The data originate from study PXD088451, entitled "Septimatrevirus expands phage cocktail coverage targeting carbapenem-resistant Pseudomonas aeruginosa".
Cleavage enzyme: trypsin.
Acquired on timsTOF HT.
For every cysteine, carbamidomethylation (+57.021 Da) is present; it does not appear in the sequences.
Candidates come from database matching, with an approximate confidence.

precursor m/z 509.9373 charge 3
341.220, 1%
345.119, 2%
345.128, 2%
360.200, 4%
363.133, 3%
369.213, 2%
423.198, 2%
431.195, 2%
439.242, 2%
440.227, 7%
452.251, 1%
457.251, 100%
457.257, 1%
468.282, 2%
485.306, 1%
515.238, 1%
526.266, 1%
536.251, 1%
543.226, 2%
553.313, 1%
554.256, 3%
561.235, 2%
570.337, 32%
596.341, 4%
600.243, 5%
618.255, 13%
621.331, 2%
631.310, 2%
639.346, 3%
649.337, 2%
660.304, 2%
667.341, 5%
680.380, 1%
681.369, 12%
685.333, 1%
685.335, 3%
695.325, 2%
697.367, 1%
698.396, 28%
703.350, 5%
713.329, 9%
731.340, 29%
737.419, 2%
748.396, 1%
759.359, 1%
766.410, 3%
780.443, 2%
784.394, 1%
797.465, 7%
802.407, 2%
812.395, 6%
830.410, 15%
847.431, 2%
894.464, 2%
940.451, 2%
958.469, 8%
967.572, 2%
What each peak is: 457.25 [y4] | 570.34 [y5] | 731.34 [b8] | 698.40 [y6] | 830.41 [b9] | 618.26 [b7] | 681.37 [y6-17] | 713.33 [b8-18] | 958.47 [b10] | 440.23 [y4-17] | 797.47 [y7] | 812.40 [b9-18] | 703.35 [a8] | 600.24 [b7-18] | 667.34 [b8-64] | 360.20 [y3] | 596.34 [PTGLVQ internal] | 554.26 [b7-64] | 766.41 [b9-64] | 363.13 [b4] | 561.24 [b6] | 940.45 [b10-18] | 468.28 [PTGLV internal] | 967.57 [y9] | 369.21 [PTGL internal] | 543.23 [b6-18] | 894.46 [b10-64] | 439.24 [y4-18] | 780.44 [y7-17] | 341.22 [LVQ internal] | 553.31 [y5-17]
Candidates, best first: {"AGSM[Oxidation]PTGLVQIPNAR": "99%"}
Precursor neutral mass: 1526.790 Da; Residues the ladder does not order: A1-M4, P5-T6, N13-R15